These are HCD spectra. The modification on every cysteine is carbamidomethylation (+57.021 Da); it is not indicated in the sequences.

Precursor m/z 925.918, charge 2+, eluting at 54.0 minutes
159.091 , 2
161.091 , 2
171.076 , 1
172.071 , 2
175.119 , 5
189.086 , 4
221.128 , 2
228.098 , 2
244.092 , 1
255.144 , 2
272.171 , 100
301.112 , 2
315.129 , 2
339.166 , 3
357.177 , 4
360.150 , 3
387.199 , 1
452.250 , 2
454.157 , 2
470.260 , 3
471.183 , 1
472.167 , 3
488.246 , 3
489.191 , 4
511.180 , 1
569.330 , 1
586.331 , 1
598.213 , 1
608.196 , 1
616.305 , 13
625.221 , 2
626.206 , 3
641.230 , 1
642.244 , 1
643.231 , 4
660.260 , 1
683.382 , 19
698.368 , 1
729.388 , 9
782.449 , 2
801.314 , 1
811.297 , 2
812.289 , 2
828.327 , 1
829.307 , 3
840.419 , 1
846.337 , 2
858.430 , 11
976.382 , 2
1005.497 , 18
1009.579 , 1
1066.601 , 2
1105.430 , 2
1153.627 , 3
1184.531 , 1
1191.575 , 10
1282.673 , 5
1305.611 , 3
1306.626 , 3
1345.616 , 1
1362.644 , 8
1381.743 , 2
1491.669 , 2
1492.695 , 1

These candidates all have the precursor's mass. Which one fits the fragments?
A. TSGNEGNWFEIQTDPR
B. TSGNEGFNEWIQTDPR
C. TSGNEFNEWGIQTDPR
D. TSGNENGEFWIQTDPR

Answer: A (TSGNEGNWFEIQTDPR). Matched b and y ions by option: 16 for A, 12 for B, 11 for C and 13 for D.

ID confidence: 0.99
Peak assignments: 159.091 immonium W; 161.091 a2; 171.076 b2-H2O; 172.071 GN internal; 175.119 y1; 189.086 b2; 228.098 b3-H2O; 244.092 NE internal; 255.144 y2-NH3; 272.171 y2; 301.112 GNE internal; 360.150 b4; 387.199 y3; 471.183 b5-H2O; 472.167 b5-NH3; 488.246 y4; 489.191 b5; 616.305 y5; 642.244 b7-H2O; 643.231 b7-NH3; 660.260 b7; 729.388 y6; 828.327 b8-H2O; 829.307 b8-NH3; 840.419 y7-H2O; 846.337 b8; 858.430 y7; 976.382 b9-NH3; 1005.497 y8; 1105.430 b10-NH3; 1191.575 y9; 1305.611 y10; 1345.616 y11-NH3; 1362.644 y11